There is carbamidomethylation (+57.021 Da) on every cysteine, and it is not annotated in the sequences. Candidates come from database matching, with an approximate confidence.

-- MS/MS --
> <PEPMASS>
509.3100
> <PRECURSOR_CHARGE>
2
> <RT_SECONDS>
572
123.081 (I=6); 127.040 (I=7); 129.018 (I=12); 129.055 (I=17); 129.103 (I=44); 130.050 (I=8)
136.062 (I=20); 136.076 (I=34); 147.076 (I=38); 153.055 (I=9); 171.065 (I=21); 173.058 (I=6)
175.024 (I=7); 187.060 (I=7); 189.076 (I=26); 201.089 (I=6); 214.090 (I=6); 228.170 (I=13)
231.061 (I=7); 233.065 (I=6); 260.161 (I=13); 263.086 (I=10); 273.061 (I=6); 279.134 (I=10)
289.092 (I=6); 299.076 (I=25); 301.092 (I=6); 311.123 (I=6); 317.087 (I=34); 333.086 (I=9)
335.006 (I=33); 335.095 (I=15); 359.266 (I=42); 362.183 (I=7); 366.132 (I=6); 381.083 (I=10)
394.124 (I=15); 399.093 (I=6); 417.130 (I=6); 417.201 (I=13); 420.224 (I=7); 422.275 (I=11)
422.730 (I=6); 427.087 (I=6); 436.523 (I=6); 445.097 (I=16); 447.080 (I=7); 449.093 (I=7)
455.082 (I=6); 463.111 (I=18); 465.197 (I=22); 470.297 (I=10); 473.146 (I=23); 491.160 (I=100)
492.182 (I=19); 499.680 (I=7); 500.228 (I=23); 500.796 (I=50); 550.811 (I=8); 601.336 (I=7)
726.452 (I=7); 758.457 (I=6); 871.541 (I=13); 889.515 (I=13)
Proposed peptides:
1. KYQKPIIQ (confidence 99%)
Formula: C48H80N12O12; Calculated monoisotopic mass: 1016.6019 Da; Share of listed intensity explained: 20%; Bond coverage: 6 of 7; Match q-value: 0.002; Species: Homo sapiens; Precursor neutral mass: 1016.605 Da
Assignments: {"y1-NH3": 130.050, "imm(Y)": 136.076, "y1": 147.076, "y2": 260.161, "b3": 420.224, "y4": 470.297, "p-NH3++": 500.796, "y6": 726.452, "b6": 758.457, "b7": 871.541, "y7": 889.515}

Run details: Species: Homo sapiens. Recorded for this sample: strain: A375; material: melanoma cells; extract: MHC class I immunopeptides (mild acid elution); method: Orbitrap Astral, data dependent acquisition. These peptides were analyzed without prior protease digestion. Frag. method: HCD.